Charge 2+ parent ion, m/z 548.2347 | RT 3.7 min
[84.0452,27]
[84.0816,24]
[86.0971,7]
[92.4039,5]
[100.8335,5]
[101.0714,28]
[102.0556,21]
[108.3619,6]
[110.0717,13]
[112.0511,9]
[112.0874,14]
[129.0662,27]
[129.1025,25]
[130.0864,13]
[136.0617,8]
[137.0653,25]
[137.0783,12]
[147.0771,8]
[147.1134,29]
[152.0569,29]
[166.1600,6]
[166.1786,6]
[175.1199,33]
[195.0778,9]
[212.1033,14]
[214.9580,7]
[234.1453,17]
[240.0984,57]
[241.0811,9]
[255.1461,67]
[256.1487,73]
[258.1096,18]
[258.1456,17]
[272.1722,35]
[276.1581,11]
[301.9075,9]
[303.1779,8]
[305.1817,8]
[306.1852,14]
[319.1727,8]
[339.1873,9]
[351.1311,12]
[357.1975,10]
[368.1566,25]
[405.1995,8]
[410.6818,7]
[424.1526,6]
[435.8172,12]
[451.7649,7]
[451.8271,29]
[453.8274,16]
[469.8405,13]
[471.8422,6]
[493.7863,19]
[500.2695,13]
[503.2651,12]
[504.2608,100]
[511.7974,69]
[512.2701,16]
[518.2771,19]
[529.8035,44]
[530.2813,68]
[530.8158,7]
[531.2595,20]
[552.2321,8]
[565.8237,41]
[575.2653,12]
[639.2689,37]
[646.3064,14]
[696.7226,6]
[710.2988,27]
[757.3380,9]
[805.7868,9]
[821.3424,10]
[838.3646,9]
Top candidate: EQQASM[Oxidation]EEK 99%
Molecular formula: C42H70N12O20S; Calculated mass: 1094.4550 Da; Error: -0.1 ppm; Explained intensity: 29%; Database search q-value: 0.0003; From protein: Nucleoprotein TPR (TPR, P12270); Protein positions: 266-274; Organism: Homo sapiens; Precursor neutral mass: 1094.455 Da; Order taken from the database: E1-Q2
Annotated peaks:
y1 147.1134
y2 276.1581
y3 405.1995
y4 552.2321
y5 639.2689
y6 710.2988
y7 838.3646
b2 258.1096
y1-H2O 129.1025
y1-NH3 130.0864
y2-H2O 258.1456
y5-CH4SO 575.2653
y6-CH4SO 646.3064
y7-NH3 821.3424
y7-H2O++ 410.6818
b2-H2O 240.0984
b2-NH3 241.0811
b3-H2O 368.1566
a1 102.0556
imm E-H2O 84.0452
imm K-NH3 84.0816
imm Q 101.0714

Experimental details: This sample is of Homo sapiens origin. Sample conditions: time: 1 h; method: label-free. Proteins were cut into peptides with trypsin. Fragmented by HCD.